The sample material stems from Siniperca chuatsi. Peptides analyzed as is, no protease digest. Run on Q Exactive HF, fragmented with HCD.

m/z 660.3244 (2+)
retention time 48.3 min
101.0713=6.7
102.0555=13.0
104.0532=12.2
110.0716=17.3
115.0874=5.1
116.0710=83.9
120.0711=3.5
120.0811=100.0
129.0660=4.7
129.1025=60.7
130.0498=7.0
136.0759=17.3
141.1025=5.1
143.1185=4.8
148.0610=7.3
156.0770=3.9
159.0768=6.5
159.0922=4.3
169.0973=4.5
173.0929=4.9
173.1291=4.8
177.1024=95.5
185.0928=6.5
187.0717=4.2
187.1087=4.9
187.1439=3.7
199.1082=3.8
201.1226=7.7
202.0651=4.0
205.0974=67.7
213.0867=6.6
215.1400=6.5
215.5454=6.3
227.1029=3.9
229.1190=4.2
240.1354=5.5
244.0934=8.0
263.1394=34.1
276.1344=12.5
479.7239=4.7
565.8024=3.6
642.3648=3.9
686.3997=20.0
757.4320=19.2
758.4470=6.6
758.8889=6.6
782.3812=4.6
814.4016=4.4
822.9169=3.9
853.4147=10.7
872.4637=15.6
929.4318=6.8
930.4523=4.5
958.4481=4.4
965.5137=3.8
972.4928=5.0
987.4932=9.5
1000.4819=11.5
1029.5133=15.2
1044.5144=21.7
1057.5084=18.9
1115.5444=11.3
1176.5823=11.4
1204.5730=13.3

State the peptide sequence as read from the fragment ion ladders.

The 2+ precursor at m/z 660.3244 corresponds to a neutral mass of 1318.634 Da.

y ladder (C-terminus first), start = water + proton (19.018):
y1 116.0710: +97.0532 = P
y2 263.1394: +147.0684 = F
y ion 686.3997: +423.2603 = an open gap
y ion 757.4320: +71.0323 = A
y ion 872.4637: +115.0317 = D
y ion 987.4932: +115.0295 = D
y ion 1044.5144: +57.0212 = G
y ion 1115.5444: +71.0300 = A
From the last y ion to the whole peptide (MH+): 204.10 = a gap that fits F + G (order open)

From a start of one proton (1.007), the b ions read from the N-terminal end:
b2 205.0974: +204.0901 = a gap that fits F + G (order open)
b3 276.1344: +71.0370 = A
b ion 958.4481: +682.3137 = an open gap
b ion 1057.5084: +99.0603 = V
b ion 1204.5730: +147.0646 = F
Final b -> MH+ less water: 97.06 = P

Between the cleavages of b 958.4481 and y 686.3997, by the precursor mass: 324.20 = an open gap

These singly charged ions give only part of the sequence: (204.0901 Da)AGDDA(324.20 Da)VFP.

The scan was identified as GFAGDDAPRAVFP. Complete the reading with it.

GF accounts for the 204.0901 gap (calc. 204.090).
PRA accounts for the 324.20 gap (calc. 324.191).
Its calculated mass is 1318.631 Da, and the precursor gives 1318.634.

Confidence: 99%
Fragment ions:
m/z 120.0811: Imm-F
m/z 177.1024: a(2)
m/z 116.0710: y(1)
m/z 205.0974: b(2)
m/z 263.1394: y(2)
m/z 1044.5144: y(10)
m/z 686.3997: y(6)
m/z 757.4320: y(7)
m/z 1057.5084: b(11)
m/z 872.4637: y(8)
m/z 1029.5133: a(11)
m/z 1204.5730: b(12)
m/z 276.1344: b(3)
m/z 1176.5823: a(12)
m/z 1115.5444: y(11)
m/z 987.4932: y(9)
m/z 244.0934: int. AGD
m/z 101.0713: int. AG-CO
m/z 159.0768: int. DA-CO
m/z 141.1025: int. AP-CO
m/z 479.7239: b(10)++
m/z 129.0660: int. AG
m/z 169.0973: int. AP
m/z 958.4481: b(10)
m/z 187.0717: int. DA